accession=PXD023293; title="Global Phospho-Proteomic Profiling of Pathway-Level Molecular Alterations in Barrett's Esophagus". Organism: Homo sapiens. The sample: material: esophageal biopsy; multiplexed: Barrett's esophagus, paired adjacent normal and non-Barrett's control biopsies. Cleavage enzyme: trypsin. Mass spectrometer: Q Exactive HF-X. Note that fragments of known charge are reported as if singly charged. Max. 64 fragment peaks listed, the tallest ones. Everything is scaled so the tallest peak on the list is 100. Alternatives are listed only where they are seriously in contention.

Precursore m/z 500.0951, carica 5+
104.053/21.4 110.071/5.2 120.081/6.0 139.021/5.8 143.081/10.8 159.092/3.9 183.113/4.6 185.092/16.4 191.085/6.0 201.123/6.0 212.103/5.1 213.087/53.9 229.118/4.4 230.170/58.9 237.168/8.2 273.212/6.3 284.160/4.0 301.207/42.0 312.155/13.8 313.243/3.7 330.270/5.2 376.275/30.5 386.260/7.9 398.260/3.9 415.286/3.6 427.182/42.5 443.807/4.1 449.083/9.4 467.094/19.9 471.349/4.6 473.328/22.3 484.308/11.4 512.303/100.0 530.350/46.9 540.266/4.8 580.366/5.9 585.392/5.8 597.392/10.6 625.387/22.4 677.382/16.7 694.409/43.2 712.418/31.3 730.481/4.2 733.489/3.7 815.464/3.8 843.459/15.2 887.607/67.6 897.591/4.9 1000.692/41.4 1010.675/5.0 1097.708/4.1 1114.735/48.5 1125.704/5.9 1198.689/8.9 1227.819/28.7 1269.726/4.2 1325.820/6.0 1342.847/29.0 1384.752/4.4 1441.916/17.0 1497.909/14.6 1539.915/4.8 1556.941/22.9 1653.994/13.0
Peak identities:
* 376.28 = y1 +K(tmt)
* 473.33 = y2 +P
* 237.17 = y2^2+
* 530.35 = y3 +G
* 887.61 = y4 +K(tmt)
* 1000.69 = y5 +L
* 1114.74 = y6 +N
* 1227.82 = y7 +L
* 1342.85 = y8 +D
* 1441.92 = y9 +V
* 1556.94 = y10 +D
* 1653.99 = y11 +P
* 301.21 = b1 +(tmt)-A
* 398.26 = b2 +P
* 512.30 = b3 +N
* 625.39 = b4 +I
* 712.42 = b5 +S
* 843.46 = b6 +M
* 1097.71 = y6-17
* 1325.82 = y8-17
* 1539.92 = y10-17
* 694.41 = b5-18
* 273.21 = a1
* 484.31 = a3
* 597.39 = a4
* 815.46 = a6
* 183.11 = int(IS-18)
* 185.09 = int(PD-28)
* 201.12 = int(IS)
* 212.10 = int(PN)
* 213.09 = int(PD)
* 229.12 = int(DL)
* 312.16 = int(PDV)
* 415.29 = int(K(tmt)G)
* 427.18 = int(PDVD)
* 471.35 = int(LK(tmt))
* 540.27 = int(PDVDL)
* 585.39 = int(NLK(tmt))
* 104.05 = immonium M
* 230.17 = intact tag
Rank 1: (tmt)-APNISMPDVDLNLK(tmt)GPK(tmt), probability 0.99
PTMs: a TMT 6/10/11-plex tag on the N-terminus, a TMT 6/10/11-plex tag on K14 and a TMT 6/10/11-plex tag on K17 | Molecular formula: C103[13C]12H193N24[15N]3O31S | Calculated mass: 2495.4390 Da | Matched intensity: 84% | Bond coverage: 16 of 16 | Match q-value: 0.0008 | Precursor neutral mass: 2495.439 Da